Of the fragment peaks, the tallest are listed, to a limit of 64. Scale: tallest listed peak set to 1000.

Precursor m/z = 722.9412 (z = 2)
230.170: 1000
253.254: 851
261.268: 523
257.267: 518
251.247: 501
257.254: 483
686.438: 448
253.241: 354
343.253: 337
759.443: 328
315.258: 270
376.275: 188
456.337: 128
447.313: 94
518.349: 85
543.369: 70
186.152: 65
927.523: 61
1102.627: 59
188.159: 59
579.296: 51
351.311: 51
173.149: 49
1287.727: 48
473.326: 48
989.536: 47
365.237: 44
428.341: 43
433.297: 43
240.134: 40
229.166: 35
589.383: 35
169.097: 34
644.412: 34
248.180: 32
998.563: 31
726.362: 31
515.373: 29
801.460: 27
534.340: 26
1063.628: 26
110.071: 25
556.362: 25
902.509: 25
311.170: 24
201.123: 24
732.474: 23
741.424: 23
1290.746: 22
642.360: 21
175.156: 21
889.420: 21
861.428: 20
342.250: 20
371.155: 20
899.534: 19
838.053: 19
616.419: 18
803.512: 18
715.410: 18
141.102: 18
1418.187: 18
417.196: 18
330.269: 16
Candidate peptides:
* [+229.1629]-LLSTDPAAAK[+229.1629] | near certain, 99%
Modified residues: a TMT 6/10/11-plex tag on the N-terminus and a TMT 6/10/11-plex tag on K10
Formula: C59[13C]8H115N13[15N]2O19
Precursor error: -1.7 ppm
Share of listed intensity explained: 45%
Species: Mytilus galloprovincialis
Measured neutral mass: 1443.868 Da
Order taken from the database: none
Annotation: y1 +K[+229.1629] = 376.28, y2 +A = 447.31, y3 +A = 518.35, y4 +A = 589.38, y5 +P = 686.44, y6 +D = 801.46, y7 +T = 902.51, y8 +S = 989.54, y9 +L = 1102.63, b1 +[+229.1629]-L = 343.25, b2 +L = 456.34, b3 +S = 543.37, b4 +T = 644.41, b5 +D = 759.44, b7 +PA = 927.52, b8 +A = 998.56, b5-18 = 741.42, a1 = 315.26, a2 = 428.34, a3 = 515.37, a4 = 616.42, a7 = 899.53, int(PAA) = 240.13, int(PAAA) = 311.17, int(LSTD) = 417.20, cleaved tag = 230.17

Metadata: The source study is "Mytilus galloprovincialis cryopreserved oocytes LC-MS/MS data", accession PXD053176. The sample derives from Mytilus galloprovincialis. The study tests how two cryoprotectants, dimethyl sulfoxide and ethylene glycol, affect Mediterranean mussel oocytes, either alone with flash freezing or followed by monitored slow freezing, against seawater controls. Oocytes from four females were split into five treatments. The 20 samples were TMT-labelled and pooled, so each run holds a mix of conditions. Conditions of this sample: material: oocytes; multiplexed conditions: seawater control, DMSO 1.5 M, ethylene glycol 1.5 M, each cryoprotectant with flash freezing or monitored slow freezing; fraction: 5. Digest: trypsin. Instrument | LTQ Orbitrap Elite.